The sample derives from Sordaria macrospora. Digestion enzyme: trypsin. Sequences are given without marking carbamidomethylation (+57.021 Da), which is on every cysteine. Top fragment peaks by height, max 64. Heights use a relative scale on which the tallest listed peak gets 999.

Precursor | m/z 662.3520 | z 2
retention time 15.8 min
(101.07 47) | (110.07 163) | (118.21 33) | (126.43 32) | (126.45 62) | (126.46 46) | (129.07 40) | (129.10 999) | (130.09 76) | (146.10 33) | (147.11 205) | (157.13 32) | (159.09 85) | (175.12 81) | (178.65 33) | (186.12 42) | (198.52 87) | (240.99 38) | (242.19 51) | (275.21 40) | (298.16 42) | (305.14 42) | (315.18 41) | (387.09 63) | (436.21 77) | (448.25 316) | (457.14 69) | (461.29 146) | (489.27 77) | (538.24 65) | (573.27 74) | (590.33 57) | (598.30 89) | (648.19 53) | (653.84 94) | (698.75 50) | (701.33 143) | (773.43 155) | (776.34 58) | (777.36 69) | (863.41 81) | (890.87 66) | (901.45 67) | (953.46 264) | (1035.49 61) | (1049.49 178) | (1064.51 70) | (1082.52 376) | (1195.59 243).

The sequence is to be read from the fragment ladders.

Charge 2+ and m/z 662.3520 put the neutral mass of the precursor at 1322.689 Da.

In the y series, reading runs from the C-terminus and begins at water plus a proton (19.018):
y1 147.11: +128.09 = K
y2 275.21: +128.10 = K
y3 461.29: +186.08 = W
y4 590.33: +129.04 = E
y? 953.46: +363.13 = an open gap
y? 1082.52: +129.06 = E
y? 1195.59: +113.07 = L/I
MH+ exceeds the last y ion by 128.11, corresponding to K

The b ladder begins at 1.007 (a proton) and is read from the N-terminus:
b2 242.19: +241.18 = tentatively K + L/I, order unknown
b? 863.41: +621.22 = an open gap
b? 1049.49: +186.08 = W
What remains between the final b ion and the whole peptide (MH+, less water)? 256.20 = a mass that would fit K + K

The steps fix KLE(363.13 Da)EWKK, where a mass stands for residues that they leave open. Each L may be isoleucine.

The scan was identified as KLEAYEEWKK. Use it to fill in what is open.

363.13 Da is AYE, whose residues add up to 363.143.
The whole peptide comes to 1322.687 Da, against 1322.689 measured.

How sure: 0.99
Fragment annotation:
129.10,y1-H2O+
130.09,y1-NH3+
147.11,y1+
159.09,W immonium
242.19,b2+
275.21,y2+
461.29,y3+
590.33,y4+
598.30,y9++
653.84,precursor-NH3++
863.41,b7+
953.46,y7+
1049.49,b8+
1064.51,y8-H2O+
1082.52,y8+
1195.59,y9+